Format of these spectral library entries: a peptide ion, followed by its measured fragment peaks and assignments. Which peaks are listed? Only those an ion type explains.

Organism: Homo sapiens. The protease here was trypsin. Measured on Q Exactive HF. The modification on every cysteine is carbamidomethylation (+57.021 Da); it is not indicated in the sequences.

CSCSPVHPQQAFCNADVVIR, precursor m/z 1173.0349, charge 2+
175.120;107 "y1"
220.077;28 "a2"
235.119;60 "int HP"
248.070;34 "b2"
271.178;23 "y2-NH3"
288.205;25 "y2"
334.188;46 "int PVH"
354.180;25 "int PQQ"
387.271;34 "y3"
390.093;29 "b3-H2O"
408.102;59 "b3"
425.218;19 "int PQQA"
444.194;21 "int CSPV"
477.125;22 "b4-H2O"
486.341;249 "y4"
495.134;82 "b4"
574.179;23 "b5-H2O"
592.188;40 "b5"
601.371;24 "y5"
663.261;18 "a6"
672.409;24 "y6"
673.246;24 "b6-H2O"
691.254;54 "b6"
759.384;35 "y13²⁺"
800.319;210 "a7"
810.306;31 "b7-H2O"
818.906;95 "y14-H2O²⁺"
827.911;67 "y14²⁺"
828.316;230 "b7"
925.970;73 "y16²⁺"
946.480;46 "y8"
969.489;31 "y17²⁺"
1053.427;23 "b9"
1093.546;76 "y9"
1164.031;29 "prec-H2O²⁺"
1181.485;23 "b10"
1252.527;20 "b11"
1275.622;24 "y11-NH3"
1292.643;79 "y11"
1403.680;26 "y12-NH3"
1420.696;54 "y12"
1500.734;50 "y13-NH3"
1517.755;999 "y13"
1654.815;132 "y14"
1753.883;26 "y15"
1850.941;45 "y16"
1859.721;29 "b16"
Probability: 0.99

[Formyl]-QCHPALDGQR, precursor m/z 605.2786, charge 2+
84.046;116 "imm. Q-NH3"
86.098;63 "imm. L/I"
101.072;37 "imm. Q"
110.072;999 "imm. H"
129.067;108 "a1"
133.044;106 "imm. C(cam)"
157.062;127 "b1"
158.094;52 "y1-NH3"
175.120;244 "y1"
270.104;37 "int CH-CO"
282.183;27 "int PAL"
298.097;26 "int CH"
299.083;29 "b2-H2O"
317.092;66 "b2"
360.201;343 "y3"
378.705;36 "y7²⁺"
397.209;31 "int PALD"
426.157;91 "a3"
438.230;46 "y8-H2O²⁺"
454.152;73 "b3"
475.229;37 "y4"
588.313;53 "y5"
659.350;36 "y6"
756.404;166 "y7"
Probability: 0.90